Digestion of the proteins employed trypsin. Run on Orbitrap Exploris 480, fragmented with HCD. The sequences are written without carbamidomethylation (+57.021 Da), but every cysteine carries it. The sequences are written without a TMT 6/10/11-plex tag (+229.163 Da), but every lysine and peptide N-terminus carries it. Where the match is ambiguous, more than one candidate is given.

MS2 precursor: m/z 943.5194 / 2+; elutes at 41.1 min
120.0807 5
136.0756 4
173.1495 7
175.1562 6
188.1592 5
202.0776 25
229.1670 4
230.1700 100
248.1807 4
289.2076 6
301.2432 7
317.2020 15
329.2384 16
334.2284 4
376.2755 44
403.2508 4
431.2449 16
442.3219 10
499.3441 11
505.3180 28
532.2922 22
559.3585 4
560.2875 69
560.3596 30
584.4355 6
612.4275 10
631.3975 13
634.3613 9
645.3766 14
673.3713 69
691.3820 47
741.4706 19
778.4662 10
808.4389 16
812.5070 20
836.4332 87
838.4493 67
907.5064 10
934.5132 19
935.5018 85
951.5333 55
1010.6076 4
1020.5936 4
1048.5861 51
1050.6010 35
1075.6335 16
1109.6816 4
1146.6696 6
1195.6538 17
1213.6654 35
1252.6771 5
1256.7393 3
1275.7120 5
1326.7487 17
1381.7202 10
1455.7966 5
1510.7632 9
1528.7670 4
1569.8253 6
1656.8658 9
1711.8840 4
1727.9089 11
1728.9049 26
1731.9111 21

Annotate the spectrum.
* 376.2755 = y1 +K
* 505.3180 = y2 +E
* 634.3613 = y3 +E
* 691.3820 = y4 +G
* 838.4493 = y5 +F
* 951.5333 = y6 +I
* 1050.6010 = y7 +V
* 1213.6654 = y8 +Y
* 1326.7487 = y9 +L
* 1455.7966 = y10 +E
* 1569.8253 = y11 +N
* 317.2020 = b1 +S
* 431.2449 = b2 +N
* 560.2875 = b3 +E
* 673.3713 = b4 +L
* 836.4332 = b5 +Y
* 935.5018 = b6 +V
* 1048.5861 = b7 +I
* 1195.6538 = b8 +F
* 1252.6771 = b9 +G
* 1381.7202 = b10 +E
* 1510.7632 = b11 +E
* 289.2076 = a1
* 403.2508 = a2
* 532.2922 = a3
* 645.3766 = a4
* 808.4389 = a5
* 907.5064 = a6
* 1020.5936 = a7
* 934.5132 = precursor-H2O²⁺
* 120.0807 = Imm-F
* 136.0756 = Imm-Y
* 230.1700 = cleaved tag

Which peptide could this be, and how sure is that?
SNELYVIFGEEK, probability 99%

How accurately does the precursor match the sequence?
Using the theoretical m/z of 943.5192, one obtains an error of +0.2 ppm.

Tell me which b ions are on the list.
b1, b2, b3, b4, b5, b6, b7, b8, b9, b10 and b11.